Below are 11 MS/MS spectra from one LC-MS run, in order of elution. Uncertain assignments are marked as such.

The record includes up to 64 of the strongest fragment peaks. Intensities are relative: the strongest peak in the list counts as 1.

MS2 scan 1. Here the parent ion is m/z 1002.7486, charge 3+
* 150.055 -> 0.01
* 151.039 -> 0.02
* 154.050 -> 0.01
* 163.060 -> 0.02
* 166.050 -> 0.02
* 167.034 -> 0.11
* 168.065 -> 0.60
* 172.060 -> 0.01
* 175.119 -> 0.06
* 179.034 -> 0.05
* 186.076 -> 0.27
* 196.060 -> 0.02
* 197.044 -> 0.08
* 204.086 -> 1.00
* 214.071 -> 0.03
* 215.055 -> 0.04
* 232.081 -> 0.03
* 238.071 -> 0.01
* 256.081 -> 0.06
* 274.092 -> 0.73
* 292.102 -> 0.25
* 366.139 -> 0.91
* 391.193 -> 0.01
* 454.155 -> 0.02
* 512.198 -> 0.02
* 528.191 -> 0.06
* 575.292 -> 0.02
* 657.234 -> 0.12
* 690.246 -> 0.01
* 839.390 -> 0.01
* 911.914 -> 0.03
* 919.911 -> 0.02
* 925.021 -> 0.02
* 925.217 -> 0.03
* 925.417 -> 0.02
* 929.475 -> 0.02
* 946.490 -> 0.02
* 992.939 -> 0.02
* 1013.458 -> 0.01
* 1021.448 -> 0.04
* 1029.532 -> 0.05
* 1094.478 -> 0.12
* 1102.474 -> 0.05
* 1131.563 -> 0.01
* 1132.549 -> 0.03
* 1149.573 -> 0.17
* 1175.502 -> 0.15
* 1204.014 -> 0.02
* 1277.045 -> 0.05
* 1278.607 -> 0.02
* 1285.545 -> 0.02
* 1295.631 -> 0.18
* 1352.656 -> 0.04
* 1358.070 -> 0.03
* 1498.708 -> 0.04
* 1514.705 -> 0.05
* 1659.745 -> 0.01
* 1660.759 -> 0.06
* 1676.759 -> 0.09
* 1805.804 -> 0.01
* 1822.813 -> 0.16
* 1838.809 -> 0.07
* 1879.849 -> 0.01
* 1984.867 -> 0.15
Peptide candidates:
1) QN[Glycan:HexNAc4Hex5Fuc1NeuAc1]LTVTDR, 90%
Modifications: an N-glycan of composition HexNAc4Hex5Fuc1NeuAc1 on N2; Formula: C117H196N18O72; Share of listed intensity explained: 73%; Bonds covered: 2 of 7
Peak assignments: y1 at 175.119 | y3 at 391.193 | ox HexNAc-2H2O at 168.065 | ox HexNAc-H2O at 186.076 | ox HexNAc at 204.086 | ox NeuAc-H2O at 274.092 | ox NeuAc at 292.102 | ox HexHexNAc at 366.139 | ox HexHexNAcFuc at 512.198 | ox Hex2HexNAc at 528.191 | Y1++ at 575.292 | ox HexHexNAcNeuAc at 657.234 | Y5++ at 919.911 | Y0 at 946.490 | Y1 at 1149.573 | Y1+Fuc at 1295.631 | Y2 at 1352.656 | Y2+Fuc at 1498.708 | Y3 at 1514.705 | Y4 at 1676.759 | Y5 at 1838.809

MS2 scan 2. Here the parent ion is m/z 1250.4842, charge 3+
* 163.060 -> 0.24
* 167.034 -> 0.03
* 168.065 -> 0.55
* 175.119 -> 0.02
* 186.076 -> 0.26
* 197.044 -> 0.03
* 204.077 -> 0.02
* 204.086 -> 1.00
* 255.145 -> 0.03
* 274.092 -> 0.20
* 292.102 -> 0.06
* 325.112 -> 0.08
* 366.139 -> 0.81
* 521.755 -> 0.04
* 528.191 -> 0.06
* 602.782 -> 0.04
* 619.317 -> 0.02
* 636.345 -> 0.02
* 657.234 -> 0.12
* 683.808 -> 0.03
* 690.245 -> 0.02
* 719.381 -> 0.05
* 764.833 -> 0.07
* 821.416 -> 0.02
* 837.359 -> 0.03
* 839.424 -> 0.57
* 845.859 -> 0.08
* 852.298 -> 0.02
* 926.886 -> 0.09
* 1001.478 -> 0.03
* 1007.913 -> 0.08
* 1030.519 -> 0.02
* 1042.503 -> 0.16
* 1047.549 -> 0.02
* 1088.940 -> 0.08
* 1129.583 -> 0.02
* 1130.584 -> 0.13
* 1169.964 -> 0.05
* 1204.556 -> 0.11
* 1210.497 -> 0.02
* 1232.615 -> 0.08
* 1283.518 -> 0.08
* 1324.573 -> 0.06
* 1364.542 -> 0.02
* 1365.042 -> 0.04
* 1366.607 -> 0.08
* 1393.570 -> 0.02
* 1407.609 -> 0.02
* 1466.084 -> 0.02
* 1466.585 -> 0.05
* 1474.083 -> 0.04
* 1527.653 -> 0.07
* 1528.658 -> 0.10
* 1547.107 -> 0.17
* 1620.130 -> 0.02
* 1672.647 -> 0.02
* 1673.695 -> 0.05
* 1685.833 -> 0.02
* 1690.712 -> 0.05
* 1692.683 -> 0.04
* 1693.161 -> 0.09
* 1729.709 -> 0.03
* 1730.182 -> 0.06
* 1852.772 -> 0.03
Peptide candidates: none found

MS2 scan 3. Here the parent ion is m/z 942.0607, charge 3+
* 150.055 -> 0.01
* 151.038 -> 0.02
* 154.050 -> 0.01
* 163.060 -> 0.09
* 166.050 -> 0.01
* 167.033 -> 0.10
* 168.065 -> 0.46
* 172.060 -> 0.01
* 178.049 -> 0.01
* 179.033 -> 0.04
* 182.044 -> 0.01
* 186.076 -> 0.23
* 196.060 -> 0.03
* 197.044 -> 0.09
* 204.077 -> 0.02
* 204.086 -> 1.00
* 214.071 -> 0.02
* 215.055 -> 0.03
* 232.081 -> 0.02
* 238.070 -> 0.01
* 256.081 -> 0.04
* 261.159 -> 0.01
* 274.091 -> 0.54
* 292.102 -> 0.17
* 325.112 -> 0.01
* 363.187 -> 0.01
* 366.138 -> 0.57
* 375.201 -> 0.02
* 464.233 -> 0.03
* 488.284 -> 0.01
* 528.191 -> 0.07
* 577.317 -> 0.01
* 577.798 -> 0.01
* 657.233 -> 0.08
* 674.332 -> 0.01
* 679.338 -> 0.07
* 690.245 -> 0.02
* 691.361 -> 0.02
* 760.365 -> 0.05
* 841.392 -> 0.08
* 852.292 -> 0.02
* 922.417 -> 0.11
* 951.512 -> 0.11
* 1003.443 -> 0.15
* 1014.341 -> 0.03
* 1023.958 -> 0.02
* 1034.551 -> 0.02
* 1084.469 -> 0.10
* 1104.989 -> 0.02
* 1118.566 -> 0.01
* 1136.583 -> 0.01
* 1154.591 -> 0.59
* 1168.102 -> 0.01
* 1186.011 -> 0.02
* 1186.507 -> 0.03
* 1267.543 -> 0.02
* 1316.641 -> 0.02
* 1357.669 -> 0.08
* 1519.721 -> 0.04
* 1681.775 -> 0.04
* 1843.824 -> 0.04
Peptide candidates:
1) FLN[Glycan:HexNAc3Hex6NeuAc1]LTSEK, 90%
Modifications: an N-glycan of composition HexNAc3Hex6NeuAc1 on N3; Formula: C114H186N14O67; Share of listed intensity explained: 80%; Bonds covered: 4 of 7
Peak assignments: y3 at 363.187 | y4 at 464.233 | y5 at 577.317 | y6 at 691.361 | b2 at 261.159 | b3 at 375.201 | b4 at 488.284 | y6-NH3 at 674.332 | ox HexNAc-2H2O at 168.065 | ox HexNAc-H2O at 186.076 | ox HexNAc at 204.086 | ox NeuAc-H2O at 274.091 | ox NeuAc at 292.102 | ox HexHexNAc at 366.138 | ox Hex2HexNAc at 528.191 | Y1++ at 577.798 | ox HexHexNAcNeuAc at 657.233 | Y2++ at 679.338 | Y3++ at 760.365 | Y4++ at 841.392 | Y5++ at 922.417 | Y0 at 951.512 | Y1 at 1154.591 | Y2 at 1357.669 | Y3 at 1519.721 | Y4 at 1681.775 | Y5 at 1843.824

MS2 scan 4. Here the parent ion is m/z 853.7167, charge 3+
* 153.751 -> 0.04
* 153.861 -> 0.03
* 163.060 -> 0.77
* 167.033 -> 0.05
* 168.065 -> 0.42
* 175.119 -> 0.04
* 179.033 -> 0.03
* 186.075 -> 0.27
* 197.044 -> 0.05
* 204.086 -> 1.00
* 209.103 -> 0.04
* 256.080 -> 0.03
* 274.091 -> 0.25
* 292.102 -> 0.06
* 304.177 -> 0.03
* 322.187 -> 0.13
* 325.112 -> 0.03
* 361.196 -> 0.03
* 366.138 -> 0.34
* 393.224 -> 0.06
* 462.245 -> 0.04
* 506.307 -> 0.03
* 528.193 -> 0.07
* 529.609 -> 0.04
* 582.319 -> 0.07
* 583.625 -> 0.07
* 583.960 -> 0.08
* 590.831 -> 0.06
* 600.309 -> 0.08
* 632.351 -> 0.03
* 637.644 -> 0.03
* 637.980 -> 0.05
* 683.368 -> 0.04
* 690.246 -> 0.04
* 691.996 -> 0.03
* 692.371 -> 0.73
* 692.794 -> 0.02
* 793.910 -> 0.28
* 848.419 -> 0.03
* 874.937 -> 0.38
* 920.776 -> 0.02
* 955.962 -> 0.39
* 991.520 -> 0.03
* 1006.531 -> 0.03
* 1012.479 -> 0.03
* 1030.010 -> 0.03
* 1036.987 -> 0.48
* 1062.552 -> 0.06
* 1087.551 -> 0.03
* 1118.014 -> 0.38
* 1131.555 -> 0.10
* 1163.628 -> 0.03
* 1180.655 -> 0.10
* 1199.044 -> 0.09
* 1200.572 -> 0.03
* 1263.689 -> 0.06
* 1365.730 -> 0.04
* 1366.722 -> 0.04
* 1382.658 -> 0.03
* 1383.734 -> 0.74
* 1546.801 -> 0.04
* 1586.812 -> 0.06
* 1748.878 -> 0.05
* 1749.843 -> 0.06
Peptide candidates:
1) ALHALNVTWR, glycosylated (about 1378 Da of glycan, composition uncertain), 90%
Peak assignments: y1 at 175.119 | y2 at 361.196 | y3 at 462.245 | b3 at 322.187 | b4 at 393.224 | b5 at 506.307 | b3-H2O at 304.177 | ox HexNAc-2H2O at 168.065 | ox HexNAc-H2O at 186.075 | ox HexNAc at 204.086 | ox HexHexNAc at 366.138 | ox Hex2HexNAc at 528.193 | Y2+++ at 529.609 | Y3+++ at 583.625 | Y0++ at 590.831 | Y4+++ at 637.644 | Y1++ at 692.371 | Y2++ at 793.910 | Y3++ at 874.937 | Y4++ at 955.962 | Y5++ at 1036.987 | Y0 at 1180.655 | Y1 at 1383.734 | Y2 at 1586.812 | Y3 at 1748.878 | int HA at 209.103 | Y3+++ M+1 at 583.960 | Y4+++ M+1 at 637.980

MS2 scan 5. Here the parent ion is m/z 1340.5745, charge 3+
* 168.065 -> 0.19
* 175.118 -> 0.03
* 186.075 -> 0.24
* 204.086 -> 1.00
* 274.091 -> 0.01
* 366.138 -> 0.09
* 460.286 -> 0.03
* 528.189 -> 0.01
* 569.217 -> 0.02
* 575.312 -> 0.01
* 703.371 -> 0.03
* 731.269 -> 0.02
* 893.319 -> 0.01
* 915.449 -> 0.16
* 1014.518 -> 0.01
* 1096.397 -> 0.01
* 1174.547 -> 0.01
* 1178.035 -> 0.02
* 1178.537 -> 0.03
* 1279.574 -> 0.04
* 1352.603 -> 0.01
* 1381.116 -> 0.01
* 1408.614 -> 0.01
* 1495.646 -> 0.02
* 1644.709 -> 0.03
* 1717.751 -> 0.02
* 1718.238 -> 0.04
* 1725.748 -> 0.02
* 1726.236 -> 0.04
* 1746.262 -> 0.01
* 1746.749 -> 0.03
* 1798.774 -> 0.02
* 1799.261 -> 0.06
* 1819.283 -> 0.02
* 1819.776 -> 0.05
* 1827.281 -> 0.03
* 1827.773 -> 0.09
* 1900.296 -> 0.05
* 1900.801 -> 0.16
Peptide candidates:
1) GLTFQQNASSM[Oxidation]C[Carbamidomethyl]VPDQDTAIR plus an N-glycan near 1664 Da; its composition is open, taking the precursor as the M+1 isotope peak, 90%
Peak assignments: y1 at 175.118 | y4 at 460.286 | y5 at 575.312 | y6 at 703.371 | y8 at 915.449 | y9 at 1014.518 | y10 at 1174.547 | y12 at 1408.614 | y13 at 1495.646 | ox HexNAc-2H2O at 168.065 | ox HexNAc-H2O at 186.075 | ox HexNAc at 204.086 | ox HexHexNAc at 366.138 | ox Hex2HexNAc at 528.189 | Y0++ at 1178.035 | Y1++ at 1279.574 | Y2++ at 1381.116 | Y0++ M+1 at 1178.537

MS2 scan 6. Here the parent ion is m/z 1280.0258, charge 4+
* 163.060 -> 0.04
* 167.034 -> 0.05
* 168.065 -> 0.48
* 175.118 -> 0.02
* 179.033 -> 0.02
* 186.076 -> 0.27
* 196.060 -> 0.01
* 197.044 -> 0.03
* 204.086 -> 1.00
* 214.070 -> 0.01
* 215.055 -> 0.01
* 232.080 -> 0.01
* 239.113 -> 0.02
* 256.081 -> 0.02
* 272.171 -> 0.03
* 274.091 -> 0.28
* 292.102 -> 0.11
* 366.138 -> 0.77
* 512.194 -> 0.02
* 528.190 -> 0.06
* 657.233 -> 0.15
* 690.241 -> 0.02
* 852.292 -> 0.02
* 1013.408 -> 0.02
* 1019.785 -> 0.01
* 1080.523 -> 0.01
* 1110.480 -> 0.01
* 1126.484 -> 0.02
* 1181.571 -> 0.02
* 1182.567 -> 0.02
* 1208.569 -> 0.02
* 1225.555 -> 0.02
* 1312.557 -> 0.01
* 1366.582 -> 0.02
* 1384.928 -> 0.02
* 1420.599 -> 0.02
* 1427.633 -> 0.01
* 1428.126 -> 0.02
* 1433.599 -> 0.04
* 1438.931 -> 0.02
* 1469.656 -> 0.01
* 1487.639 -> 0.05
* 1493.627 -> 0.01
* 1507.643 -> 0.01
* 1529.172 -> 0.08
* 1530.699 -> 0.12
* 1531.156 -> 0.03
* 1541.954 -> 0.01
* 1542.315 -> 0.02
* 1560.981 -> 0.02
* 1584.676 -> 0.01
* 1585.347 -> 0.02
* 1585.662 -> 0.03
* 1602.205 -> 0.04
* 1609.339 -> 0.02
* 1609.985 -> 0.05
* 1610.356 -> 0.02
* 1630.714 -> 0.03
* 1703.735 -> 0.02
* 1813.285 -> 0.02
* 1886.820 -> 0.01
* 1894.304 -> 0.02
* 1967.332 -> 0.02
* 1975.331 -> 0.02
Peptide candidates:
1) THSAYSHNDIVYVDC[Carbamidomethyl]NPGFIMN[Glycan:HexNAc5Hex5Fuc1NeuAc1]GSR, 90%
Modifications: carbamidomethylation on C15 and an N-glycan of composition HexNAc5Hex5Fuc1NeuAc1 on N22; Formula: C209H322N42O102S2; Share of listed intensity explained: 77%; Bonds covered: 5 of 24
Peak assignments: y1 at 175.118 | b2 at 239.113 | b9 at 1013.408 | b10 at 1126.484 | b11 at 1225.555 | ox HexNAc-2H2O at 168.065 | ox HexNAc-H2O at 186.076 | ox HexNAc at 204.086 | ox NeuAc-H2O at 274.091 | ox NeuAc at 292.102 | ox HexHexNAc at 366.138 | ox HexHexNAcFuc at 512.194 | ox Hex2HexNAc at 528.190 | ox HexHexNAcNeuAc at 657.233 | Y1+++ at 1019.785 | Y0++ at 1427.633 | Y1++ at 1529.172 | Y1+Fuc++ at 1602.205 | Y2++ at 1630.714 | Y2+Fuc++ at 1703.735 | Y0++ M+1 at 1428.126

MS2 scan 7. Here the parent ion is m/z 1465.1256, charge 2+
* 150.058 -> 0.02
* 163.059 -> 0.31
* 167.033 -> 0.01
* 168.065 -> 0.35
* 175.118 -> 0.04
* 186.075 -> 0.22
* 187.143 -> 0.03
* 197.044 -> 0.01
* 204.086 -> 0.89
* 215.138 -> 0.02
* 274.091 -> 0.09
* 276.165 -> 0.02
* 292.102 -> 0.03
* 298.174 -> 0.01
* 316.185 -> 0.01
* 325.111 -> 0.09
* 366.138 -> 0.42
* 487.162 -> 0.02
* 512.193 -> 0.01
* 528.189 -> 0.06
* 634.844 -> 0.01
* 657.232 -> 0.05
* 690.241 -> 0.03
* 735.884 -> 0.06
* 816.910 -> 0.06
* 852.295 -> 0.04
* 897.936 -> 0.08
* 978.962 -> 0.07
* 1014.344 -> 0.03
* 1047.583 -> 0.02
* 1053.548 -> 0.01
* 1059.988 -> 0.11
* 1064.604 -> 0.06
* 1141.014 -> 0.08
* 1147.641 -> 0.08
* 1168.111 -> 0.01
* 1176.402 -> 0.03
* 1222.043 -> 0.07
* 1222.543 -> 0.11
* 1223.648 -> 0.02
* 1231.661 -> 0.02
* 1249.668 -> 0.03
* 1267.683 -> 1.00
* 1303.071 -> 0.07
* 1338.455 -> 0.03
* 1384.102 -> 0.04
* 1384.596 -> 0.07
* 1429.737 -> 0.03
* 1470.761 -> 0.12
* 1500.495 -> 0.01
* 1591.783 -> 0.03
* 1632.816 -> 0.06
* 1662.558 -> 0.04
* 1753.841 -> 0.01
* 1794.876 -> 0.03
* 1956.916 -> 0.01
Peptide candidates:
1) TLTLFNVTR, glycosylated (about 1865 Da of glycan, composition uncertain), 90%
Peak assignments: y1 at 175.118 | y2 at 276.165 | b2 at 215.138 | b3 at 316.185 | b3-H2O at 298.174 | a2 at 187.143 | ox HexNAc-2H2O at 168.065 | ox HexNAc-H2O at 186.075 | ox HexNAc at 204.086 | ox HexHexNAc at 366.138 | ox Hex2HexNAc at 528.189 | Y2++ at 735.884 | Y3++ at 816.910 | Y4++ at 897.936 | Y5++ at 978.962 | Y0 at 1064.604 | Y1 at 1267.683 | Y2 at 1470.761 | Y3 at 1632.816 | Y4 at 1794.876 | Y5 at 1956.916

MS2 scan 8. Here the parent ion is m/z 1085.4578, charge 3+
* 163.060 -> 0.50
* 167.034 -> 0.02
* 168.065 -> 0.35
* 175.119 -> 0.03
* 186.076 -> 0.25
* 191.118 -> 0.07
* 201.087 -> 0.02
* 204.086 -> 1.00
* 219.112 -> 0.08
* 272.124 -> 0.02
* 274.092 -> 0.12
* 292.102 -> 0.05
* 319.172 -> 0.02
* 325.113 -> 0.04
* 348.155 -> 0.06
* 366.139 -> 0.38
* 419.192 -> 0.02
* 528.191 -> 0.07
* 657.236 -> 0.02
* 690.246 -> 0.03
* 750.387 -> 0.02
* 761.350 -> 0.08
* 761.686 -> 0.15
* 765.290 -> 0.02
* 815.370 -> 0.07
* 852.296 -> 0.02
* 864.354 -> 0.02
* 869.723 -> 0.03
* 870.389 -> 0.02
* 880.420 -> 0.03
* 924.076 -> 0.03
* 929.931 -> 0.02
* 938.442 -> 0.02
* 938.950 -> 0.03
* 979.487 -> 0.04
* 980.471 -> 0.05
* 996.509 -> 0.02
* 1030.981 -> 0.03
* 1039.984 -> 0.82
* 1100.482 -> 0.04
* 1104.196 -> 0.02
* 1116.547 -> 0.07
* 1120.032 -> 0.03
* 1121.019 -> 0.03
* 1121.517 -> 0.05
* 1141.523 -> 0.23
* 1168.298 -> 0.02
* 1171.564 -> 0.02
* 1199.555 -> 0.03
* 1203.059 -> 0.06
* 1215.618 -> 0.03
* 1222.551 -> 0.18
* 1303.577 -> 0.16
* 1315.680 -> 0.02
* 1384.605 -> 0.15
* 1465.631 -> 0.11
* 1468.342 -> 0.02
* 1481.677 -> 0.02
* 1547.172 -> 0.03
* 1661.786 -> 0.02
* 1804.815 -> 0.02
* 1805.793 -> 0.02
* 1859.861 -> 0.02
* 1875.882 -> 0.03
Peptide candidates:
1) FAEAAC[Carbamidomethyl]DVVHVMLNGSR carrying about 1378 Da of N-glycan of unsettled composition, 90%
Peak assignments: y1 at 175.119 | y3 at 319.172 | b2 at 219.112 | b3 at 348.155 | b4 at 419.192 | b7 at 765.290 | b8 at 864.354 | b10 at 1100.482 | b11 at 1199.555 | a2 at 191.118 | ox HexNAc-2H2O at 168.065 | ox HexNAc-H2O at 186.076 | ox HexNAc at 204.086 | ox HexHexNAc at 366.139 | ox Hex2HexNAc at 528.191 | Y2+++ at 761.350 | Y3+++ at 815.370 | Y0++ at 938.442 | Y1++ at 1039.984 | Y2++ at 1141.523 | Y3++ at 1222.551 | Y4++ at 1303.577 | Y5++ at 1384.605 | Y0 at 1875.882 | int AE at 201.087 | int AEA at 272.124 | Y2+++ M+1 at 761.686 | Y0++ M+1 at 938.950

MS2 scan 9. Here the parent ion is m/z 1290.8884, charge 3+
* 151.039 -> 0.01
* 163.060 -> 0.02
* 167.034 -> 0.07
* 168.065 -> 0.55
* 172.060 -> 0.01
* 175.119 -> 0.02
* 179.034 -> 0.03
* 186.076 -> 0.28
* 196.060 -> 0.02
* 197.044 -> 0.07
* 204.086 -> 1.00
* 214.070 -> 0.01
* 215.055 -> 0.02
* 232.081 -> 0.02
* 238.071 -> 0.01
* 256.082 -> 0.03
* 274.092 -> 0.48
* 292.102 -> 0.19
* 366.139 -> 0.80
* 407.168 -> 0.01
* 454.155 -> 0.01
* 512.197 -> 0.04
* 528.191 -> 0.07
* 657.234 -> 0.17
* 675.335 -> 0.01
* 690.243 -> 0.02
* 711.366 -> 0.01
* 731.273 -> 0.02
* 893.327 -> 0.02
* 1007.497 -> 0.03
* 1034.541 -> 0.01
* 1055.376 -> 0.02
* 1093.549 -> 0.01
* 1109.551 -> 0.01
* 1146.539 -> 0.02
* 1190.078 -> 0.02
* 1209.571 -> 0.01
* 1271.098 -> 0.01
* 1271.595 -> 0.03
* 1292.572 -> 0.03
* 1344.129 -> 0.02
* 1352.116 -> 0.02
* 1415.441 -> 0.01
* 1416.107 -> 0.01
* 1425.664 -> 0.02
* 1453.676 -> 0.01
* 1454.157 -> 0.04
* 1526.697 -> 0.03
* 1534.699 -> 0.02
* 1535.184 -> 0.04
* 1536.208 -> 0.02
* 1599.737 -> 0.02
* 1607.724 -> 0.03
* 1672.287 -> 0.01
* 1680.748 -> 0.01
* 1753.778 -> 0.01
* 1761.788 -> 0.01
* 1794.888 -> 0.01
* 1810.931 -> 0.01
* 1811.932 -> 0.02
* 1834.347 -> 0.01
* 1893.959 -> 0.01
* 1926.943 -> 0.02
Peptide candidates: unassigned

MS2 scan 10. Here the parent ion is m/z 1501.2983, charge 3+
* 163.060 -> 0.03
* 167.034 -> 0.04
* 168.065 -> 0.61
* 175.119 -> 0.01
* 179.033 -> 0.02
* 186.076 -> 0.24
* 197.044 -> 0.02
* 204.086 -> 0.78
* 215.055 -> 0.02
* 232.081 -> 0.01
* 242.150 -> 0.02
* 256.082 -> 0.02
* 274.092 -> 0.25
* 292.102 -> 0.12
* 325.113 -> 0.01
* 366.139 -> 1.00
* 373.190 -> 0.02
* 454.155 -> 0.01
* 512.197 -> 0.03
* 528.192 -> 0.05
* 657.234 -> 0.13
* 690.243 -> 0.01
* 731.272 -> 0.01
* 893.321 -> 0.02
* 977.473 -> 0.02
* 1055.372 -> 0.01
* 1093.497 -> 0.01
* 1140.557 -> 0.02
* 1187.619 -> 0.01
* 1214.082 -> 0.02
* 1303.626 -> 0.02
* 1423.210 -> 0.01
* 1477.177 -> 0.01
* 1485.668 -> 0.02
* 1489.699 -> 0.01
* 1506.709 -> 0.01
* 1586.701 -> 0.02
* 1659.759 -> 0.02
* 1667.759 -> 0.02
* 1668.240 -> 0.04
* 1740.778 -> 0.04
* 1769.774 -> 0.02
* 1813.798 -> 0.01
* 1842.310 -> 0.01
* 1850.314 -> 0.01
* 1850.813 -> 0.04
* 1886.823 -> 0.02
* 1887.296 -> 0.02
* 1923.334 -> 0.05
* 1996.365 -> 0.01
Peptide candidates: not identified

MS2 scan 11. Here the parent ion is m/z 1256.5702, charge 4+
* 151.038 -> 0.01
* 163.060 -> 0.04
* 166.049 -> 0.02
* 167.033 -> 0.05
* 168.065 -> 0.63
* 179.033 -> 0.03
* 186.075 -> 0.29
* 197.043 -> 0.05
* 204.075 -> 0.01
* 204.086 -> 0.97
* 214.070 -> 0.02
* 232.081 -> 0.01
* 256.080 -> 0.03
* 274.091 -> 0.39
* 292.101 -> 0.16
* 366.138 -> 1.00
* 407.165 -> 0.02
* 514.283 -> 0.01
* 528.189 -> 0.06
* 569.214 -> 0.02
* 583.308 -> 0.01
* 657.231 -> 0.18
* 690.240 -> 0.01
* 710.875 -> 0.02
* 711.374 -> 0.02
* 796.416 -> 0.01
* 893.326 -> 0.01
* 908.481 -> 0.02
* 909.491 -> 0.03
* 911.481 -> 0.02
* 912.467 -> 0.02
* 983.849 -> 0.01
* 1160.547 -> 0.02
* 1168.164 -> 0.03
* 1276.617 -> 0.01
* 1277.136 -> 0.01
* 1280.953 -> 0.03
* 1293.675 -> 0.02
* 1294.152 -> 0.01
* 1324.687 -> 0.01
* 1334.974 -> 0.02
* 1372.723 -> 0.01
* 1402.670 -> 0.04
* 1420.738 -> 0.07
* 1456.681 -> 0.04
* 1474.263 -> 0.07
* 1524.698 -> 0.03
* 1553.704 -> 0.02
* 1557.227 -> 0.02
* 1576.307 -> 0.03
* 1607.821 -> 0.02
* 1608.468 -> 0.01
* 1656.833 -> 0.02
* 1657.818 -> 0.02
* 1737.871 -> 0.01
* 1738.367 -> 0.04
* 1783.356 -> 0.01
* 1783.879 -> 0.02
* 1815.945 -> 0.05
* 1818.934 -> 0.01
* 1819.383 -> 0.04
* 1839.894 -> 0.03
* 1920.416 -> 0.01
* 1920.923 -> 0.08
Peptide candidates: unassigned

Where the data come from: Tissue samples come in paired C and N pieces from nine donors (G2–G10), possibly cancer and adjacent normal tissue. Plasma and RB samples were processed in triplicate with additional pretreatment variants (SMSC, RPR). Proteins digested either in solution (ISD) or by protein aggregation capture (PAC); optional plasma pretreatments coded SMSC and RPR; LC-MS/MS proteomics. Proteins were proteolysed with trypsin. Ions fragmented via HCD.